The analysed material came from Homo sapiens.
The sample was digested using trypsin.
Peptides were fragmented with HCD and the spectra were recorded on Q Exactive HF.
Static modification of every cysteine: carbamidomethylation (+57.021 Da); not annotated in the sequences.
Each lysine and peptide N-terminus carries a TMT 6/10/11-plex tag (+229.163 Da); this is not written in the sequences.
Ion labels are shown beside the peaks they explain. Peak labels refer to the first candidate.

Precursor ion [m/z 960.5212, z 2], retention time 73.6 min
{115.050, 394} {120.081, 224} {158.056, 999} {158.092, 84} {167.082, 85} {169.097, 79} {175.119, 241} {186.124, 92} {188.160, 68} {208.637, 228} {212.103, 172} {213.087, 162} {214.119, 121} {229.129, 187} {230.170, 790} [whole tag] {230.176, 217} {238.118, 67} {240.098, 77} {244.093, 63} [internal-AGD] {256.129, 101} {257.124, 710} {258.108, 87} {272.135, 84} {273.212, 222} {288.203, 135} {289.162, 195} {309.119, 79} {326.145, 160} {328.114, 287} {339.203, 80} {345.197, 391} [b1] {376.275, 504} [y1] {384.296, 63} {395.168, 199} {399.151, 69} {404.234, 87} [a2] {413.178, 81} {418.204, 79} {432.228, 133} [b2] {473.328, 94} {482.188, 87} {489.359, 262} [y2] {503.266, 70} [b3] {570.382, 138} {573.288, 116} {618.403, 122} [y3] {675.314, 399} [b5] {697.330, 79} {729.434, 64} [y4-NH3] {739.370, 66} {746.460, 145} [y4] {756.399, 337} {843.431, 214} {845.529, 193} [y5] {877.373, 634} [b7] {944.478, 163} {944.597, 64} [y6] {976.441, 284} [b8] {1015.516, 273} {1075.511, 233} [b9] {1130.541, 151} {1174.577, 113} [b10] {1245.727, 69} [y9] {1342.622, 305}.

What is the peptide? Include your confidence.
1. DSAGDSDVVVQELK (confidence 0.99)

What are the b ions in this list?
b1, b2, b3, b5, b7, b8, b9 and b10.